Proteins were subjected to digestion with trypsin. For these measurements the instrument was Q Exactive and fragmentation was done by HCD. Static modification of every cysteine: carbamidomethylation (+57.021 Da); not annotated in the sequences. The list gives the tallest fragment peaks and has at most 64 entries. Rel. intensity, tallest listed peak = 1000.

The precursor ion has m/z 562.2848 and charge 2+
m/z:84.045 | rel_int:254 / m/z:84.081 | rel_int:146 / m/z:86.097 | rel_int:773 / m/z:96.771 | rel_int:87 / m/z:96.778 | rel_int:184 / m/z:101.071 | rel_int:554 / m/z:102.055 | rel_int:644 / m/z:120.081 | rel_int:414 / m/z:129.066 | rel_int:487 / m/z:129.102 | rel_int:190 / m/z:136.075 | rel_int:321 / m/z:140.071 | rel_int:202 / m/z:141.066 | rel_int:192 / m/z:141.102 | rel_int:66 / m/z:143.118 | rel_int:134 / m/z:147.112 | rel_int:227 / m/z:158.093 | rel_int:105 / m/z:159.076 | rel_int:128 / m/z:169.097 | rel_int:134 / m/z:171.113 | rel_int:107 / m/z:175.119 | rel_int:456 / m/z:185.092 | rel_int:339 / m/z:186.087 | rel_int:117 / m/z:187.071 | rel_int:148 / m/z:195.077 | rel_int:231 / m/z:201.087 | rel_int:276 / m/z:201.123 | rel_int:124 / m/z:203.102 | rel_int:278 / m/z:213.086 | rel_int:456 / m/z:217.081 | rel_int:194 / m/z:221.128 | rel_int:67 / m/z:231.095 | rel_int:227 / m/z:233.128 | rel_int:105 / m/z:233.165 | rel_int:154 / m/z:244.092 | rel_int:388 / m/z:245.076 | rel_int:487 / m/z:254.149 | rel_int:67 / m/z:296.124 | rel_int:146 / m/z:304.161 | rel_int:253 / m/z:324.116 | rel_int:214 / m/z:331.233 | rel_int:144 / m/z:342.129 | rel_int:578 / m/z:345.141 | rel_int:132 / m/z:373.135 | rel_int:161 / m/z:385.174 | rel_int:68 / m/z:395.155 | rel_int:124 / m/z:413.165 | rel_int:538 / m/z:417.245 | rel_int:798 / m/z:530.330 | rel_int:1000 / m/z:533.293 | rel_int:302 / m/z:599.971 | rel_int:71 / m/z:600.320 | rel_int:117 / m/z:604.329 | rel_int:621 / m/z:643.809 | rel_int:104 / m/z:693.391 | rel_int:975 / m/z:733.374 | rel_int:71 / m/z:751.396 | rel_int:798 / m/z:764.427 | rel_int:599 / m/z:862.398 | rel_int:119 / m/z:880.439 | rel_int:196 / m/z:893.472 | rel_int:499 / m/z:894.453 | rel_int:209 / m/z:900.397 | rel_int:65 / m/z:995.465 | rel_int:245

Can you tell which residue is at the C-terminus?
Arginine, i.e. R.

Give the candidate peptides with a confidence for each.
#1 ETEAYILER - 0.99

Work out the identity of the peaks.
y_1 = 175.119; y_2 = 304.161; y_3 = 417.245; y_4 = 530.330; y_5 = 693.391; y_6 = 764.427; y_7 = 893.472; b_2 = 231.095; y_1-NH3 = 158.093; b_2-H2O = 213.086; b_3-H2O = 342.129; b_4-H2O = 413.165; a_1 = 102.055; a_2 = 203.102; int EA = 201.087; E-H2O immonium = 84.045; L/I immonium = 86.097; Y immonium = 136.075

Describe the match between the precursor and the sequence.
That is an error of -0.6 ppm, since the calculated m/z is 562.2851.

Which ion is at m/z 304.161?
m/z 304.161 is y_2: the last 2 residues (ER), charge 1+.

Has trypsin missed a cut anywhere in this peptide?
None present.